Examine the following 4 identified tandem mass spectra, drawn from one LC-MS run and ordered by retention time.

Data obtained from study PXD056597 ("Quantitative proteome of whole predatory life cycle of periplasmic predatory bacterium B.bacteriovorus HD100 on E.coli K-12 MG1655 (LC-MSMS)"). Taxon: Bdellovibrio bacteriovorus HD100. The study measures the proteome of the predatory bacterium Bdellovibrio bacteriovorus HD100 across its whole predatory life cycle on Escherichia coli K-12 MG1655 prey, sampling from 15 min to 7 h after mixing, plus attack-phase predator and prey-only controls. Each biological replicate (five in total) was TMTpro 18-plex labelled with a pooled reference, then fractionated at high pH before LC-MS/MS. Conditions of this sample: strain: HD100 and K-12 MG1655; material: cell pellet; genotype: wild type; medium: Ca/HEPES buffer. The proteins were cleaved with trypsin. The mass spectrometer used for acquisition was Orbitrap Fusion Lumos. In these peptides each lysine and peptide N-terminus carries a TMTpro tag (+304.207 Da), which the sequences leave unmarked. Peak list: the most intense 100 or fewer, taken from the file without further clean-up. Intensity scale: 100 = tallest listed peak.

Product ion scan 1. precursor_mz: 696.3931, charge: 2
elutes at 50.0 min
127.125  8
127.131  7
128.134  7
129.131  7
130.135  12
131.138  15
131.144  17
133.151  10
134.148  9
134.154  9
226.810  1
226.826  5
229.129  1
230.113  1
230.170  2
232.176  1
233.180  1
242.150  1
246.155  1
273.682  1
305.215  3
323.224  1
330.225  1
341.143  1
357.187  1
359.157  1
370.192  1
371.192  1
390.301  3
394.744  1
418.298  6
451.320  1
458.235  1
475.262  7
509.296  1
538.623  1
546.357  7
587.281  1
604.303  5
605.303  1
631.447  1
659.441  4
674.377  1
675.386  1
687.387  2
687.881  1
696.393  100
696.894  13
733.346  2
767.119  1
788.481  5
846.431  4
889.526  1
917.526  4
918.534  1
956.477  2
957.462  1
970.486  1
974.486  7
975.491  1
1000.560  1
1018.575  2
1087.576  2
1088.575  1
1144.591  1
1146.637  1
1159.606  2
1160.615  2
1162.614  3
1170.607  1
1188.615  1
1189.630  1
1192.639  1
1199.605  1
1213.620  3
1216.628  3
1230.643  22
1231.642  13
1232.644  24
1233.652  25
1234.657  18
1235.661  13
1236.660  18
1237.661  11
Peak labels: y2 246.155, y4 475.262, y5 604.303, y6 733.346, y7 846.431, y8 974.486, b1 418.298, b2 546.357, b3 659.441, b4 788.481, b5 917.526, b6 1018.575, b7 1146.637, y2-NH3 229.129, y3-NH3 357.187, y4-NH3 458.235, y5-NH3 587.281, y8-H2O 956.477, y8-NH3 957.462, b6-H2O 1000.560, a1 390.301, a3 631.447, a5 889.526, parent-H2O++ 687.387, parent-NH3++ 687.881, parent++ 696.393, int ETQ-H2O 341.143, int ETQ 359.157, int QIE 371.192, cleaved tag 305.215, reporter ion 127.125, reporter ion 127.131, reporter ion 128.134, reporter ion 129.131, reporter ion 130.135, reporter ion 131.138, reporter ion 131.144, reporter ion 133.151, reporter ion 134.148, reporter ion 134.154, y5 13C 605.303, parent++ 13C 696.894, b5 13C 918.534, y8 13C 975.491
Peptide call: LQIEETQAR
Assignment confidence: 99%
Monoisotopic mass: 1390.7741 Da | Protein match: Large Ala/Glu-rich protein (Bd1169, Q6MNR9) | Species: Bdellovibrio bacteriovorus | Neutral mass: 1390.772 Da

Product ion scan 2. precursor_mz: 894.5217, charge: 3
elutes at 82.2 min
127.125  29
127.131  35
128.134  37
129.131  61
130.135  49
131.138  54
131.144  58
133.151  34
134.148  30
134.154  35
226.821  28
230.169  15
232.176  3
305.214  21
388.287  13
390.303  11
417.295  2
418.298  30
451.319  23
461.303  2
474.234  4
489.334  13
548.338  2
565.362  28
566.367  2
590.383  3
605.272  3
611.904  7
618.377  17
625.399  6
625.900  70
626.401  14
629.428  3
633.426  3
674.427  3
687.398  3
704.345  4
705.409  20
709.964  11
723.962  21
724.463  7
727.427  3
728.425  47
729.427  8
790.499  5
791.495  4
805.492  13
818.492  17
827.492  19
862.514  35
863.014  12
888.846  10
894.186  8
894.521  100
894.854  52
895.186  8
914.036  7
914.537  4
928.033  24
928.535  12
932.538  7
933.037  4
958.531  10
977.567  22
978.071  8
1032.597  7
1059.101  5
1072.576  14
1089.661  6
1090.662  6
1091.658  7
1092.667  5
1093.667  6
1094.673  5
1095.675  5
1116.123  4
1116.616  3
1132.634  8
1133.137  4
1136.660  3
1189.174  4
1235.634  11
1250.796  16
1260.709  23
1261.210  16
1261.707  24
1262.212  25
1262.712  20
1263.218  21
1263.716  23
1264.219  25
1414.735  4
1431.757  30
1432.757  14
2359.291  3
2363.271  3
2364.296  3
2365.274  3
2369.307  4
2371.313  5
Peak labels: y1 451.319, y2 565.362, y3 728.425, y4 827.492, y5 958.531, y6 1072.576, y7 1235.634, y9 1431.757, y10++ 932.538, y12++ 1032.597, y14++ 1132.634, b1 418.298, b2 489.334, b3 618.377, b4 705.409, b5 818.492, b6 1250.796, b6++ 625.900, b7++ 674.427, b8++ 723.962, b9++ 805.492, b10++ 862.514, b11++ 928.033, b12++ 977.567, b13++ 1059.101, b14++ 1116.123, y2-NH3 548.338, y9-NH3 1414.735, b4-H2O 687.398, a1 390.303, a3 590.383, a5 790.499, parent-NH3+++ 888.846, parent+++ 894.521, int PVYN 474.234, int PVYNM 605.272, int KPV 629.428, int SIK 633.426, int PVYNMV 704.345, cleaved tag 305.214, reporter ion 127.125, reporter ion 127.131, reporter ion 128.134, reporter ion 129.131, reporter ion 130.135, reporter ion 131.138, reporter ion 131.144, reporter ion 133.151, reporter ion 134.148, reporter ion 134.154, y2 13C 566.367, b6++ 13C 626.401, b8++ 13C 724.463, y3 13C 729.427, a5 13C 791.495, b10++ 13C 863.014, parent+++ 13C 894.854, parent+++ 13C2 895.186, b11++ 13C 928.535, y10++ 13C 933.037, b12++ 13C 978.071, b14++ 13C 1116.616, y14++ 13C 1133.137, y9 13C 1432.757
Peptide call: IAESIKPVYNMVYNK
Assignment confidence: 99%
Monoisotopic mass: 2680.5444 Da | Protein match: NADH dehydrogenase I chain L (nuoL, Q6MGN6) | Species: Bdellovibrio bacteriovorus | Neutral mass: 2680.543 Da

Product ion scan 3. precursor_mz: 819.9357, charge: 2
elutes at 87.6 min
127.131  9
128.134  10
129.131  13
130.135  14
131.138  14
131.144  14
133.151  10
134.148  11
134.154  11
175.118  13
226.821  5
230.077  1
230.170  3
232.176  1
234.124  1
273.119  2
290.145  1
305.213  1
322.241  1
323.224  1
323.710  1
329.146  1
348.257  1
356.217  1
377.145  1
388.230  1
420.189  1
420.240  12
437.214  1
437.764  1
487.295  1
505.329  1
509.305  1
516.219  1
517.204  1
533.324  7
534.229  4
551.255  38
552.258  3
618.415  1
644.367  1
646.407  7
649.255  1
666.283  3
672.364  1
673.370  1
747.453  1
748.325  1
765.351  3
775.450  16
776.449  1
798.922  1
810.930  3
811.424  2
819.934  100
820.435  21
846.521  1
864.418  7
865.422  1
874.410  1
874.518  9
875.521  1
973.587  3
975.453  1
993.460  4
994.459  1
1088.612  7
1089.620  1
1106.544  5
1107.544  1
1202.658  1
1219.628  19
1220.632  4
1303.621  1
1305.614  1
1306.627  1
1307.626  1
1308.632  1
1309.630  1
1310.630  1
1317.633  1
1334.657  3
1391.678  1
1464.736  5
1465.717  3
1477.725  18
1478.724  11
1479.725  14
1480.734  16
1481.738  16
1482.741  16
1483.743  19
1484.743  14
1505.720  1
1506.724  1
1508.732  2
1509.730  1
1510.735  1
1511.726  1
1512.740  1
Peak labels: y1 175.118, y2 290.145, y3 437.214, y4 551.255, y5 666.283, y6 765.351, y7 864.418, y8 993.460, y9 1106.544, y10 1219.628, b1 420.240, b2 533.324, b3 646.407, b4 775.450, b5 874.518, b6 973.587, b7 1088.612, b8 1202.658, y2-NH3 273.119, y3-NH3 420.189, y4-NH3 534.229, y5-NH3 649.255, y6-NH3 748.325, y8-H2O 975.453, a2 505.329, a3 618.415, a4 747.453, a5 846.521, parent-H2O++ 810.930, parent++ 819.934, int DN 230.077, int VDN 329.146, int LLE 356.217, int DNF 377.145, cleaved tag 305.213, reporter ion 127.131, reporter ion 128.134, reporter ion 129.131, reporter ion 130.135, reporter ion 131.138, reporter ion 131.144, reporter ion 133.151, reporter ion 134.148, reporter ion 134.154, y4 13C 552.258, b4 13C 776.449, parent-H2O++ 13C 811.424, parent++ 13C 820.435, y7 13C 865.422, b5 13C 875.521, y8 13C 994.459, b7 13C 1089.620, y9 13C 1107.544, y10 13C 1220.632
Peptide call: DLLEVVDNFDR
Assignment confidence: 99%
Monoisotopic mass: 1637.8585 Da | Protein match: Protein GrpE (grpE, Q6MGQ3) | Species: Bdellovibrio bacteriovorus | Neutral mass: 1637.857 Da

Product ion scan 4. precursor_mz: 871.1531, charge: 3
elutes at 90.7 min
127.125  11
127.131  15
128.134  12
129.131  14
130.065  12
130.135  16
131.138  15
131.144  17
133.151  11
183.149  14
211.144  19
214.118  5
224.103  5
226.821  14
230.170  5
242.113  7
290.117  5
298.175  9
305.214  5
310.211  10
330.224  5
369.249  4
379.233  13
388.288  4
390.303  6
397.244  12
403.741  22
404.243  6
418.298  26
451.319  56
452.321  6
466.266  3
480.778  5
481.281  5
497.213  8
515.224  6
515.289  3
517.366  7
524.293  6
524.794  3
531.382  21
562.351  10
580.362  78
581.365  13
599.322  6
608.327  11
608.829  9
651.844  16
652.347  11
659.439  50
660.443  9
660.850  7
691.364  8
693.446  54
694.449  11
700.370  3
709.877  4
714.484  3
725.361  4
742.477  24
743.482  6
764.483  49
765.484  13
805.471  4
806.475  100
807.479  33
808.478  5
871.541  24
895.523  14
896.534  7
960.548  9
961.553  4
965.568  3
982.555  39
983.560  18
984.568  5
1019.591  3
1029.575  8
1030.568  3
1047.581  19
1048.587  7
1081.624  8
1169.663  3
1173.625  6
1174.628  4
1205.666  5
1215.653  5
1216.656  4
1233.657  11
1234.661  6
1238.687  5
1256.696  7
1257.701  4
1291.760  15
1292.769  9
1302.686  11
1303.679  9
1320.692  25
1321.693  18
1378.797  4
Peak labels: y1 451.319, y2 580.362, y3 693.446, y4 764.483, y5 895.523, y6 982.555, y7 1081.624, y9 1291.760, y10 1378.797, b1 418.298, b2 531.382, b3 659.439, b4 806.475, b6 960.548, b7 1047.581, b8 1233.657, b9 1320.692, y2-H2O 562.351, b4-CH4SO 742.477, b7-H2O 1029.575, b8-CH4SO 1169.663, b8-H2O 1215.653, b9-CH4SO 1256.696, b9-H2O 1302.686, a1 390.303, a7 1019.591, a8 1205.666, int PL-CO 183.149, int PL 211.144, int PGS-H2O 224.103, int PGS 242.113, int SMA 290.117, int SPL 298.175, int PLV 310.211, int SPLV 397.244, int PGSWS 515.224, int PLVSMA 599.322, cleaved tag 305.214, reporter ion 127.125, reporter ion 127.131, reporter ion 128.134, reporter ion 129.131, reporter ion 130.135, reporter ion 131.138, reporter ion 131.144, reporter ion 133.151, y1 13C 452.321, y2 13C 581.365, b3 13C 660.443, y3 13C 694.449, b4-CH4SO 13C 743.482, y4 13C 765.484, b4 13C 807.479, b4 13C2 808.478, b6 13C 961.553, y6 13C 983.560, y6 13C2 984.568, b7 13C 1048.587, b8-H2O 13C 1216.656, b8 13C 1234.661, b9-CH4SO 13C 1257.701, y9 13C 1292.769, b9-H2O 13C 1303.679, b9 13C 1321.693
Peptide call: LLQM[Oxidation]PGSWSPLVSMAIEK
Assignment confidence: 99%
Monoisotopic mass: 2610.4410 Da | Protein match: Methylisocitrate lyase (Bd2502, Q6MKA5) | Species: Bdellovibrio bacteriovorus | Neutral mass: 2610.437 Da